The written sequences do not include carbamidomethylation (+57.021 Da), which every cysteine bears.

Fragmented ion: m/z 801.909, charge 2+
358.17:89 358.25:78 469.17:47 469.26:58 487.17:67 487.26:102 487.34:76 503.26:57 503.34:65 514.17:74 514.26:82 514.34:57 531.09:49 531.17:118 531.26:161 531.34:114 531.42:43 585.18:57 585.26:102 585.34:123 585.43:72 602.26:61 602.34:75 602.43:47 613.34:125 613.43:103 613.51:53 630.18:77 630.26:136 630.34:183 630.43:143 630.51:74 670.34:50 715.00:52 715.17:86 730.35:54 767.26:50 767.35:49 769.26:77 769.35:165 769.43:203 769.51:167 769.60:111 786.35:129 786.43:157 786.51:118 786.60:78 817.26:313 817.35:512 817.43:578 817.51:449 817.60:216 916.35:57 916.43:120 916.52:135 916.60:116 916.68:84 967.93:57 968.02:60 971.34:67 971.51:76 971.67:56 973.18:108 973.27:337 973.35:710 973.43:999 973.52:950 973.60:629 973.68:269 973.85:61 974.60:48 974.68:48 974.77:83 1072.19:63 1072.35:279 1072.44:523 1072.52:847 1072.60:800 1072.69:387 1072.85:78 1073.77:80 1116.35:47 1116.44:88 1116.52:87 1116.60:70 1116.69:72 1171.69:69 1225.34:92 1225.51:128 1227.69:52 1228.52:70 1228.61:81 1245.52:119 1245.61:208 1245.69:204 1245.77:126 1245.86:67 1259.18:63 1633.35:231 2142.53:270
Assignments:
mz,ion
973.43,y9
1072.52,y10
817.43,y7
1245.61,b12
769.43,b8-17
630.34,b6
531.26,b5
786.43,b8
916.52,y8
613.34,b6-17
585.34,y5-17
487.26,y4
358.17,y3
1116.44,b11
514.26,b5-17
1228.61,b12-17
1171.69,y11
503.34,a5
602.26,y5
469.26,y4-18
730.35,y6
1227.69,b12-18
670.34,b7-17
Possible sequences: {"LGFNVVGVSQDEPNK": "secure"}
Bond coverage: 9 of 14 | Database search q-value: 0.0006 | Protein: thioredoxin-dependent peroxiredoxin (TS59_0054, A0AAE2EJN1) | Residues: 55-69 | Termini: one end was not made by the enzyme

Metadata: The study covers Mycoplasmoides genitalium G37 and Mycoplasma mycoides subsp. capri str. GM12. Recorded for this sample: strain: JCVI-Syn3A; material: membrane-enriched cell fraction; genotype: synthetic minimal genome; medium: SP4 medium with 3 mg/mL maltose; time: stationary phase; extract: trypsin/Lys-C digest, C18 cleanup. Peptides were produced with trypsin as the protease. Spectrometer: LTQ Orbitrap Velos Pro. Expect fragment mass errors of up to 0.5 m/z.